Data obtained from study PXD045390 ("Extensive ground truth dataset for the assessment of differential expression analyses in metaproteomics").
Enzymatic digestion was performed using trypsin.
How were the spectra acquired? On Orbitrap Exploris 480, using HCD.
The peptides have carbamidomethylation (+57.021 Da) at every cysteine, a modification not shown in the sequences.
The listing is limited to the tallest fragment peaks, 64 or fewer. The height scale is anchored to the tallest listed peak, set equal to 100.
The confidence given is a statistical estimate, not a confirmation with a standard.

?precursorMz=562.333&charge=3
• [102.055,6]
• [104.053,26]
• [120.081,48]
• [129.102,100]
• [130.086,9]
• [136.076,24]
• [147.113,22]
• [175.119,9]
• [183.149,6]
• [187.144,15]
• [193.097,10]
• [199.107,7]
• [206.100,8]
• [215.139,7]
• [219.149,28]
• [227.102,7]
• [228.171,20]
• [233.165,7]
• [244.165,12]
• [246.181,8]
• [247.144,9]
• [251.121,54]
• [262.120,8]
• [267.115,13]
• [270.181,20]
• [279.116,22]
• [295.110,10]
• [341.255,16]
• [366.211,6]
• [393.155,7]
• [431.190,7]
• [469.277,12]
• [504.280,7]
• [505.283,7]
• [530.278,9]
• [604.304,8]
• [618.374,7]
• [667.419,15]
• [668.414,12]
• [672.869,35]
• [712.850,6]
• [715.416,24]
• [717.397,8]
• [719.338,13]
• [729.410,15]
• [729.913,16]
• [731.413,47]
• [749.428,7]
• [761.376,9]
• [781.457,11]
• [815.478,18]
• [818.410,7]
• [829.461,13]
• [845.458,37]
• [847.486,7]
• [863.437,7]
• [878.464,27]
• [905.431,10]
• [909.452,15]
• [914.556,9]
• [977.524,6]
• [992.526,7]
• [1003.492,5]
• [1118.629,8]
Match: VKLPEGFVFAKPQPK
Probability correct: 0.99
Chemical formula: C82H129N19O19
Monoisotopic mass: 1683.9712 Da
Matched intensity: 36%
Bond coverage: 8 of 14
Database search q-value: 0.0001
Residues the ladder does not order: V1-K2, P4-E5, G6-V8, A10-K11, P12-Q13
Peak identities:
102.055	E immonium
120.081	F immonium
129.102	y1-H2O
130.086	y1-NH3
147.113	y1
228.171	b2
244.165	y2
341.255	b3
431.190	internal PEGF
469.277	y4
668.414	y6
672.869	y12++
729.410	y13++
729.913	y13++ M+1
815.478	y7
1118.629	y10